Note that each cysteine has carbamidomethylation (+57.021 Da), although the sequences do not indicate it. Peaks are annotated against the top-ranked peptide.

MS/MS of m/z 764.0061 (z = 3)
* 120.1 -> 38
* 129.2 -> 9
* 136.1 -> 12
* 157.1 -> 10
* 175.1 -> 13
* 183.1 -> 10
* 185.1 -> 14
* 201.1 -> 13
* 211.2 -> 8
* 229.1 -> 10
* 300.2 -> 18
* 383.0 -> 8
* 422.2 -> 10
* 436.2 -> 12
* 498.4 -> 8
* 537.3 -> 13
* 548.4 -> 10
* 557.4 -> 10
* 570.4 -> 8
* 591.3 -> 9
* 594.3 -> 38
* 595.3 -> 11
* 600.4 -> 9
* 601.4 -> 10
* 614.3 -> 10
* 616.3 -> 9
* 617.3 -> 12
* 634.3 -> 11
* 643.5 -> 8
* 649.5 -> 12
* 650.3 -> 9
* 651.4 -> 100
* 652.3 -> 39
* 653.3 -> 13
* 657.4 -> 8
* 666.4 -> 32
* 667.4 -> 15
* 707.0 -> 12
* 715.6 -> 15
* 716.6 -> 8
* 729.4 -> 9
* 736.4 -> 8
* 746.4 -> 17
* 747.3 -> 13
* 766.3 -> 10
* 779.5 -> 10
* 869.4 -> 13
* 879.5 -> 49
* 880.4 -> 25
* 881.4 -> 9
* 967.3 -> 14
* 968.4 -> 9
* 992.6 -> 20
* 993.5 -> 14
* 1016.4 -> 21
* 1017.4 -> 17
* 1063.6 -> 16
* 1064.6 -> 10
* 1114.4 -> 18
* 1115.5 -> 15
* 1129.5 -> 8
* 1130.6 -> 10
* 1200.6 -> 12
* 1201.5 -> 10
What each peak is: y1 +R = 175.1; y3 +NF = 436.2; y4 +T = 537.3; y5 +G = 594.3; y6 +G = 651.4; y8 +DL = 879.5; y9 +L = 992.6; y10 +A = 1063.6; b9 = 967.3; b10 +F = 1114.4; b11^2 +L = 614.3; y6-NH3 = 634.3; y7-H2O = 746.4; b11-H3PO4 = 1129.5; b12-H3PO4 = 1200.6; b13-H3PO4^2 = 657.4; immonium F = 120.1; y5 isotope = 595.3; y6 isotope = 652.3; y8 isotope = 880.4; b9 isotope = 968.4; y9 isotope = 993.5; y10 isotope = 1064.6; b10 isotope = 1115.5; b12-H3PO4 isotope = 1201.5
Best match: T(ph)PDGTENGDFLALDLGGTNFR, 0.95
Theoretical neutral mass: 2288.9951 Da
Precursor mass error: +0.6 ppm
Share of listed intensity explained: 54%
From protein: Hexokinase-1 (HK1, P19367)
Protein positions: 519-539
Residues whose order the peaks leave open: T1-D9, D14-L15, N19-F20

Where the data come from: Source organism: Homo sapiens. Acquisition was done on Orbitrap Fusion Lumos. MS2 resolution: low (0.5 m/z tolerance).